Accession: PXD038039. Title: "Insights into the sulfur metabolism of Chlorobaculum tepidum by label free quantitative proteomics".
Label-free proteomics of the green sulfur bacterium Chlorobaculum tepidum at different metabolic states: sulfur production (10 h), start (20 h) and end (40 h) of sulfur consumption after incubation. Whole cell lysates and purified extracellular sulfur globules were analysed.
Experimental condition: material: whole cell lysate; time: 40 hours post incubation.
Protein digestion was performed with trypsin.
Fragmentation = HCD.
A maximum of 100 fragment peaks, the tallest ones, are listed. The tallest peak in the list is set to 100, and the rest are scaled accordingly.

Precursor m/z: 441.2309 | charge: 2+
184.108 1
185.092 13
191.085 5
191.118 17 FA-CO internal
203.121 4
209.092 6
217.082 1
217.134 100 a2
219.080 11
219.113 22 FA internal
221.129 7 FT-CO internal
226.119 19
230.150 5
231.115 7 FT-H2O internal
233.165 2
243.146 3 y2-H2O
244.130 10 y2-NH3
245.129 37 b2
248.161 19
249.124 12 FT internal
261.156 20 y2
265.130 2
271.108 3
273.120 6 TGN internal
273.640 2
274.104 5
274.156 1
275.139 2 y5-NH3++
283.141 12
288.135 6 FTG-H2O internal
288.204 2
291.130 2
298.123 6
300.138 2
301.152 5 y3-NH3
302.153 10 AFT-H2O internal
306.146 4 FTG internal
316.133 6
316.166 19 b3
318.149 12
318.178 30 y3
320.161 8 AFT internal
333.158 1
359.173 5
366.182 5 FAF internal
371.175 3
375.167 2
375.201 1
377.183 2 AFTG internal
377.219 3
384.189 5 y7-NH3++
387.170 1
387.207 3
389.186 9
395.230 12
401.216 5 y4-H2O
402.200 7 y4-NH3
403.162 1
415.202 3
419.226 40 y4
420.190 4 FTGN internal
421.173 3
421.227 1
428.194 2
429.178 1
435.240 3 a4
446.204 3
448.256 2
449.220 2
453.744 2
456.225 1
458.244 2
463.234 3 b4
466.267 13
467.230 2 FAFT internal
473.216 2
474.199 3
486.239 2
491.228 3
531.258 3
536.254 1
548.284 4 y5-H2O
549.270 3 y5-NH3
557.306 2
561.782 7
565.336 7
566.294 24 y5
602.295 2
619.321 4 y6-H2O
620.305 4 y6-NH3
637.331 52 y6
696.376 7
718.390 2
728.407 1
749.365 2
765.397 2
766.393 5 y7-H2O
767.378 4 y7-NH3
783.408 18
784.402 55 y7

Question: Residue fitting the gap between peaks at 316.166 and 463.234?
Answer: Observed difference: 147.068. Matching residue: phenylalanine (F). Residue mass: 147.068.

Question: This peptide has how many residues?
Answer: Number of residues: 8.

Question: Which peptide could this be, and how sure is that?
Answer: PFAFTGNK
How sure: 0.99
Could also be: nothing close

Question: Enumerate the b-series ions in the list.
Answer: b2, b3 and b4.

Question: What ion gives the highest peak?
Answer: m/z 217.134 represents a2, namely the first 2 residues (PF), charge 1+, minus CO.

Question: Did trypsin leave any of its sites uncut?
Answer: It has none.